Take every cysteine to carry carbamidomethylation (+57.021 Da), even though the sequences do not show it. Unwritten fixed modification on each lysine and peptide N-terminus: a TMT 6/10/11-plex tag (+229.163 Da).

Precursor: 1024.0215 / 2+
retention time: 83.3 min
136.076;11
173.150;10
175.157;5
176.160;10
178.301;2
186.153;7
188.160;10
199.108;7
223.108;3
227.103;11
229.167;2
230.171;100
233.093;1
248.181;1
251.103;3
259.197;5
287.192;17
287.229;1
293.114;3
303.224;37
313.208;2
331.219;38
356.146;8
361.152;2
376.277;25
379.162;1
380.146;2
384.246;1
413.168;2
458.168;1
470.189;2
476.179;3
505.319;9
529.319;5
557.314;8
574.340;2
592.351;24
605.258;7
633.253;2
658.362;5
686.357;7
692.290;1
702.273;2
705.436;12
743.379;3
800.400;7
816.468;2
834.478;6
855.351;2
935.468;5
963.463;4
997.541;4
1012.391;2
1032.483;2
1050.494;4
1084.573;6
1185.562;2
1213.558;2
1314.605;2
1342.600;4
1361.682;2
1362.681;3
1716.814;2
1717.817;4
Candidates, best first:
  TPEEGGYSYEISEK, probability 99%
Modifications: only the fixed ones
Elemental formula: C85[13C]8H141N17[15N]2O32
Monoisotopic mass: 2046.0199 Da
Share of listed intensity explained: 80%
Bonds covered: 12 of 13
Residues whose order the peaks leave open: P2-E3
Fragment annotation: y1 at 376.277; y2 at 505.319; y3 at 592.351; y4 at 705.436; y5 at 834.478; y6 at 997.541; y7 at 1084.573; y10 at 1361.682; y13 at 1716.814; b1 at 331.219; b3 at 557.314; b4 at 686.357; b5 at 743.379; b6 at 800.400; b7 at 963.463; b8 at 1050.494; b9 at 1213.558; b10 at 1342.600; y3-H2O at 574.340; y5-H2O at 816.468; b8-H2O at 1032.483; a1 at 303.224; a3 at 529.319; a4 at 658.362; a7 at 935.468; a9 at 1185.562; a10 at 1314.605; PE-CO internal at 199.108; YS-CO internal at 223.108; PE internal at 227.103; YS-H2O internal at 233.093; YS internal at 251.103; YE internal at 293.114; PEE internal at 356.146; SYE internal at 380.146; PEEG internal at 413.168; PEEGG internal at 470.189; PEEGGY internal at 633.253; imm Y at 136.076; tag ion at 230.171; y10+i at 1362.681

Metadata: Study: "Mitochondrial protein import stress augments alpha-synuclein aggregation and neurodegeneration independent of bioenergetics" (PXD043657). The sample was sourced from Mus musculus. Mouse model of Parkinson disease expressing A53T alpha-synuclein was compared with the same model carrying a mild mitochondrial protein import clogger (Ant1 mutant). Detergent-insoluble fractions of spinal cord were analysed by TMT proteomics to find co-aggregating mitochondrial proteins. Sample details: material: spinal cord, Triton X-100 insoluble fraction; extract: 0.5% Triton X-100 insoluble fraction. Digestion: trypsin. Spectra were acquired on Orbitrap Fusion Lumos.